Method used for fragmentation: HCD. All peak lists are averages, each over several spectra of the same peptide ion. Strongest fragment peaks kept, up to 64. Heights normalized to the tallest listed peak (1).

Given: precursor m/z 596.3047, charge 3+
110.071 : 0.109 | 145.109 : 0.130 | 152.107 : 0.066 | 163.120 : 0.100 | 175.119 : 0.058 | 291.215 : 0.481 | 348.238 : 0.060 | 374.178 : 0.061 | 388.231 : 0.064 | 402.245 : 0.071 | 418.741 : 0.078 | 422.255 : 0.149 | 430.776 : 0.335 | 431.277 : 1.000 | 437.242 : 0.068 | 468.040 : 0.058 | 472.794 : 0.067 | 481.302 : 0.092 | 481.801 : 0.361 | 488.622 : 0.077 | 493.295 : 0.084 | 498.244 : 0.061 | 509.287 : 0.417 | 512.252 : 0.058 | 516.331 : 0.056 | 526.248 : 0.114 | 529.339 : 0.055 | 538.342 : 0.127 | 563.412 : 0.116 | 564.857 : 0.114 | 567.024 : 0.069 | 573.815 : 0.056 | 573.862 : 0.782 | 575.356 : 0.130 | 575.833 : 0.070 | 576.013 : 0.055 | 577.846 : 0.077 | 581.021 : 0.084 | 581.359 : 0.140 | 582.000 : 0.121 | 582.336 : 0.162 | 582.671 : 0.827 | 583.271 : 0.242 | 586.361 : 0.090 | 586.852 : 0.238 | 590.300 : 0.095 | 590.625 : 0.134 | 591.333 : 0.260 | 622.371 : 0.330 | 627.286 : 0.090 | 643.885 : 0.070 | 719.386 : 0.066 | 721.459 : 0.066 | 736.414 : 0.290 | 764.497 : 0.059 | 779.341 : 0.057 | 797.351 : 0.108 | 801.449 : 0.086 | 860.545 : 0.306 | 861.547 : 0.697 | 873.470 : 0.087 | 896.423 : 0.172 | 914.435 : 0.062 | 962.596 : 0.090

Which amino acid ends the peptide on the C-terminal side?
K = lysine.

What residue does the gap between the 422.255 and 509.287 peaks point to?
Taking the difference yields 87.032, in agreement with serine (S), residue mass 87.032.

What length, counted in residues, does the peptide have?
13 amino acid residues.

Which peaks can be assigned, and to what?
291.215 is y1+ +K(+144.10), 422.255 is y2+ +M, 509.287 is y3+ +S, 622.371 is y4+ +L, 736.414 is y5+ +N, 873.470 is y6+ +H, 437.242 is y6++, 498.244 is b3+ +(+144.10)-SHE, 627.286 is b4+ +E, 914.435 is b7+ +TSV, 526.248 is b8++ +H, 583.271 is b9++ +N, 719.386 is y5-NH3+, 797.351 is b6-H2O+, 896.423 is b7-H2O+, 590.300 is precursor-H2O+++, 590.625 is precursor-NH3+++, 110.071 is imm. H, 145.109 is tag ion

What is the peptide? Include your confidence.
(+144.10)-SHEETSVHNLSMK(+144.10)
Confidence: 0.99
Not ruled out: none in contention